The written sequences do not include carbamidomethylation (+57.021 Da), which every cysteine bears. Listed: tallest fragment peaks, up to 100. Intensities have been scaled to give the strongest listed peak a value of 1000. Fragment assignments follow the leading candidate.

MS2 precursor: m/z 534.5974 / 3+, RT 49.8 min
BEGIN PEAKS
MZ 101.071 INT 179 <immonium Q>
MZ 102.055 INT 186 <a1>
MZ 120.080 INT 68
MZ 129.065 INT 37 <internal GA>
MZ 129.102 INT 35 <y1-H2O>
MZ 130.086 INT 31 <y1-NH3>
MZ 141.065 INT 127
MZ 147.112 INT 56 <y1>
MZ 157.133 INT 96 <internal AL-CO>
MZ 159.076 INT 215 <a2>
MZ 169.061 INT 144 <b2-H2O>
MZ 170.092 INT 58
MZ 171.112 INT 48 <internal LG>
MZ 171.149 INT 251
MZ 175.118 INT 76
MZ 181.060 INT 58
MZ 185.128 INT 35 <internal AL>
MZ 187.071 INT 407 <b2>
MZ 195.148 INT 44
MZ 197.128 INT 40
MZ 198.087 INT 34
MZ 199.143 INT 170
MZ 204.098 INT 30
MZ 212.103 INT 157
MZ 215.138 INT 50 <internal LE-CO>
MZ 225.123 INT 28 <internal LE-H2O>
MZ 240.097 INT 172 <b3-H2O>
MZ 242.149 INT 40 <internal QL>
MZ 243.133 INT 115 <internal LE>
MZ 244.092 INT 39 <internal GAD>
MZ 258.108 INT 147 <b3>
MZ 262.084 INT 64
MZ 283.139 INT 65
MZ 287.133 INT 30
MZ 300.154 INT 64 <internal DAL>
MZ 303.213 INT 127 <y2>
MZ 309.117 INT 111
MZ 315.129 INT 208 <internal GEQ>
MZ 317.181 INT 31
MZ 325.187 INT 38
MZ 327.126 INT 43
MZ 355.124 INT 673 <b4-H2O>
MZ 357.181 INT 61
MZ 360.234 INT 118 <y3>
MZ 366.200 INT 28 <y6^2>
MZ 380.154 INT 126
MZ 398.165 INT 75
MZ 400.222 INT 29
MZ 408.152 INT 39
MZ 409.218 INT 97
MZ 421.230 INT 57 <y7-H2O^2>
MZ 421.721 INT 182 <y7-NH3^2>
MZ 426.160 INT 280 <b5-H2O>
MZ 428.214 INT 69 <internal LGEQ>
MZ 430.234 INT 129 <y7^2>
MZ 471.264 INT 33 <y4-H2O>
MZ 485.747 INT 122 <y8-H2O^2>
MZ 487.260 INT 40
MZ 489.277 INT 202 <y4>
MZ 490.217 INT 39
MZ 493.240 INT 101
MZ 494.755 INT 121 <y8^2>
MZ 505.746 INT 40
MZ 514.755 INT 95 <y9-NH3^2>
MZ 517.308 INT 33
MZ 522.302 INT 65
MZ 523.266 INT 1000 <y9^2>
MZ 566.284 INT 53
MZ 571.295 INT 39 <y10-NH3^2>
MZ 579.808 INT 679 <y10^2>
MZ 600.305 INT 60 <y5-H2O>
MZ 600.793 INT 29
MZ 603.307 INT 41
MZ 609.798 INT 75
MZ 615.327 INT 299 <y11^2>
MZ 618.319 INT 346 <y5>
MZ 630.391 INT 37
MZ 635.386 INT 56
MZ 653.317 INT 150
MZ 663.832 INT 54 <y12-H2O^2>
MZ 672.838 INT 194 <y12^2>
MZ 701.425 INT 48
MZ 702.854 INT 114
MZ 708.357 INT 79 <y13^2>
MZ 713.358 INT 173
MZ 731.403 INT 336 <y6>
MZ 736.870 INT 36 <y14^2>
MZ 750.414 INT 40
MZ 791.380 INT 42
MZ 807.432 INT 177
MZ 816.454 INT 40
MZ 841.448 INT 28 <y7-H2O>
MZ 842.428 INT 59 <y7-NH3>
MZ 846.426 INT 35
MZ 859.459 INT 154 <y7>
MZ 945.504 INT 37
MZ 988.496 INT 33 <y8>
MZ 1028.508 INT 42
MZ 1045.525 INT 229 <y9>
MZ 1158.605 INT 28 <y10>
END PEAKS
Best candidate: EGADALGEQLEEGRK, 0.99
Modified residues: none; Precursor error: +0.7 ppm; Backbone bonds with an ion: 14 of 14; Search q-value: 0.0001; Source protein: NAD(P)-binding domain-containing protein (AXG93_685s1050, A0A176WFE3); Location: 373-387; Measured neutral mass: 1600.770 Da; Residues whose order the peaks leave open: none
Probably mixed in: VVVSSGEEDALVDKR (3+), giving 175.12 = y1, 199.14 = b2, 517.31 = y4, 630.39 = y5, 701.43 = y6, 816.45 = y7

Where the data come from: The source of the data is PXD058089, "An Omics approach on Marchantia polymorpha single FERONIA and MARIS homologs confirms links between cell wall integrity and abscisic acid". Sampled organism(s): Marchantia polymorpha. Experimental condition: run type: fraction series; material: thallus with rhizoids; pooled conditions: Tak-1, Tak-2, Mpfer-1, Mpmri-1; extract: strong cation exchange fractionation; fraction: SCX fraction 6. The protein sample was treated with trypsin for digestion. Acquisition details: instrument Q Exactive Plus, fragmentation HCD.